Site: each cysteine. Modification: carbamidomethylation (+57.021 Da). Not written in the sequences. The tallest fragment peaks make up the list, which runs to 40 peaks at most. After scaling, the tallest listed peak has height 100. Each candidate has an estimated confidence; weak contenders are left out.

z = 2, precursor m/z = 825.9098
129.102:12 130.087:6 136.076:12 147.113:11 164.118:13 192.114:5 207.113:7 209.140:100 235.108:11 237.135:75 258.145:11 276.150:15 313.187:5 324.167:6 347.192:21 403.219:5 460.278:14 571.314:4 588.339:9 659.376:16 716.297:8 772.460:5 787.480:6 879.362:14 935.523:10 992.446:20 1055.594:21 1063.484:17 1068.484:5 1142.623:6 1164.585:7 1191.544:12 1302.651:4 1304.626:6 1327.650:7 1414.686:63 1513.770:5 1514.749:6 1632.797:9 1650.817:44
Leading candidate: HVSYNDYLAQLAEK
Probability correct: 99%
Elemental formula: C74H111N19O24
Share of listed intensity explained: 82%
From protein: Hyaluronan/mRNA-binding protein domain-containing protein (BJF96_g4464, A0A2J8E6J3)
Residues: 171-184
Organism: Verticillium dahliae
Residues whose order the peaks leave open: N5-D6, A12-E13
Interpreted peaks:
y1-H2O	129.10
y1-NH3	130.09
imm(Y)	136.08
y1	147.11
a2	209.14
b2	237.14
y2-H2O	258.15
internal-LAQ	313.19
b3	324.17
y3	347.19
y4	460.28
y5-NH3	571.31
y5	588.34
y6	659.38
b6	716.30
y7	772.46
b7	879.36
y8	935.52
b8	992.45
b9	1063.48
y10	1164.59
b10	1191.54
b11	1304.63
y11	1327.65
y12	1414.69
y13	1513.77
prec	1650.82

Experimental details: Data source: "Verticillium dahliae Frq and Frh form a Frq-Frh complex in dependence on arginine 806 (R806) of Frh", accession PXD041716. The sample is from Verticillium dahliae JR2. Sample details: strain: JR2; material: mycelium; medium: simulated xylem medium; time: 2 days; extract: GFP pull-down eluate. enzyme=trypsin. Measurements were performed with Q Exactive HF as the instrument. Processing: isotope clusters collapsed and converted to charge 1; other peaks left as measured.